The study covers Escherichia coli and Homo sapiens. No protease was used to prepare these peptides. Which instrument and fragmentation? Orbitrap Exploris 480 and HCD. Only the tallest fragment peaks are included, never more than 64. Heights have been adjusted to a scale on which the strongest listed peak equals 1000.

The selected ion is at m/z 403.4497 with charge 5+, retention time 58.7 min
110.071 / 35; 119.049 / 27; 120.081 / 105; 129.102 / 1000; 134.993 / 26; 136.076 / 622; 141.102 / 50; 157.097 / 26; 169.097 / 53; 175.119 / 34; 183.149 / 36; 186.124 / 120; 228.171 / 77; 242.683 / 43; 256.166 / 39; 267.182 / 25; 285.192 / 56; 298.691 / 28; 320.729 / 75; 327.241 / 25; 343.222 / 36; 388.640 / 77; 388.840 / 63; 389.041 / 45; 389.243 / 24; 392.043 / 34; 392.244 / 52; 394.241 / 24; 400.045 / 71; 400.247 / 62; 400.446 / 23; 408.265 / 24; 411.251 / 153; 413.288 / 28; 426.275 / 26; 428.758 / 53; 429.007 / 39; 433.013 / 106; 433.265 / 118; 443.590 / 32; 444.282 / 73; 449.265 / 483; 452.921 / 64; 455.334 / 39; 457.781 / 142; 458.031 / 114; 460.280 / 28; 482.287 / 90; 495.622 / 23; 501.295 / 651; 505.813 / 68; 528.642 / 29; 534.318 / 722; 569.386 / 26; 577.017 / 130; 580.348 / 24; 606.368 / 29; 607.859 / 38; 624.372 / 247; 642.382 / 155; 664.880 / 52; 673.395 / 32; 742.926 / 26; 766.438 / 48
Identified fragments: 120.081: imm. F; 129.102: internal VG-CO; 157.097: internal VG; 169.097: b2-NH3; 175.119: y1; 186.124: b2; 228.171: internal KV; 256.166: internal VGV; 267.182: b3-H2O; 285.192: b3; 327.241: internal VKV; 343.222: y9+++; 392.043: y18^5; 392.244: y10+++; 400.045: precursor-NH3^5; 400.247: precursor-NH3^5 13C; 400.446: precursor-NH3^5 13C2; 411.251: y11+++; 413.288: b4; 449.265: y12+++; 455.334: internal KVKV; 482.287: y13+++; 501.295: y14+++; 505.813: y9-NH3++; 534.318: y15+++; 577.017: y16+++; 607.859: y11-NH3++; 664.880: y12-NH3++; 673.395: y12++; 742.926: y14-NH3++
Ranked matches:
1. GKVKVGVNGFGRIGRLVTR (confidence 0.99)
Modified residues: none; Theoretical neutral mass: 2012.2119 Da; Intensity explained: 63%; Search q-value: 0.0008; Source protein: Glyceraldehyde-3-phosphate dehydrogenase (GAPDH, P04406); Position in protein: 2-20; Species: Homo sapiens; Precursor neutral mass: 2012.212 Da